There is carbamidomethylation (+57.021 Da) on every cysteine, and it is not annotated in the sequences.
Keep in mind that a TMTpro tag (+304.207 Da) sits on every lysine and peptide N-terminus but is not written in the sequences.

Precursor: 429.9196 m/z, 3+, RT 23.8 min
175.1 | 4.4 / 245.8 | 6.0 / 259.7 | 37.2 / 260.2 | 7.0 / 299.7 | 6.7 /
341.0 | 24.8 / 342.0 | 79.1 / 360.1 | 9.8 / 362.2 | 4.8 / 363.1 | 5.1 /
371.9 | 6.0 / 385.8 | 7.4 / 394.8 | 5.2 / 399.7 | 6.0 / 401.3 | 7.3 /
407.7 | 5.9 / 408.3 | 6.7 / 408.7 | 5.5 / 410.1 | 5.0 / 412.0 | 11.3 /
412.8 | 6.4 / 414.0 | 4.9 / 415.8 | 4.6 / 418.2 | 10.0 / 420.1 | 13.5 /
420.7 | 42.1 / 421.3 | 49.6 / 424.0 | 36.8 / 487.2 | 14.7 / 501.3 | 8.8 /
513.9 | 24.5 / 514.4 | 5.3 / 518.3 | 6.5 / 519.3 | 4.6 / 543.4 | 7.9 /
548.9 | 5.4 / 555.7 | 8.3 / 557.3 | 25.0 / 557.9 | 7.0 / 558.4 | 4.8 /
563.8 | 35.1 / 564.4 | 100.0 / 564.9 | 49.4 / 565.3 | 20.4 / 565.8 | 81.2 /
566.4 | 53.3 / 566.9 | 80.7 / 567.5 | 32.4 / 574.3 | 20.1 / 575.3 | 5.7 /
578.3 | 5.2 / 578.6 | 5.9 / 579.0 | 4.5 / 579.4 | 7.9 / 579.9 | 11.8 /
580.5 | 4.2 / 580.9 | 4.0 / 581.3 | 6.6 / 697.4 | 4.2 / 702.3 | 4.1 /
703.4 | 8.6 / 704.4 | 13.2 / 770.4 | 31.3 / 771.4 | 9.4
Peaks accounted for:
* 175.1 = y1
* 487.2 = y4
* 574.3 = y5
* 770.4 = y7
* 385.8 = y7++
* 362.2 = b1
* 518.3 = b2
* 259.7 = b2++
* 401.3 = b5++
* 513.9 = b7++
* 501.3 = b2-NH3
* 557.3 = b8++ or y5-NH3
* 424.0 = p-H2O+++
* 575.3 = y5 M+1
* 771.4 = y7 M+1
Interpretation: GRPVSPQSR, probability 95%
Mods: only the fixed ones; Calculated mass: 1286.7380 Da; Precursor error: -0.8 ppm; Matched intensity: 21%; Backbone bonds with an ion: 6 of 8; Protein: Protein TANC1 (TANC1, Q9C0D5); Position in protein: 1499-1507; Order not shown by the fragments: P3-V4, P6-Q7

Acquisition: The analysed material came from Homo sapiens. Experimental condition: material: cultured cells; mixed conditions: mesothelioma patient-derived cell lines 7T, 8T, 13T and healthy primary control cells. Enzyme used for proteolysis: trypsin. MS instrument: Orbitrap Fusion Lumos | fragmentation: CID. Fragment tolerance: 0.5 m/z.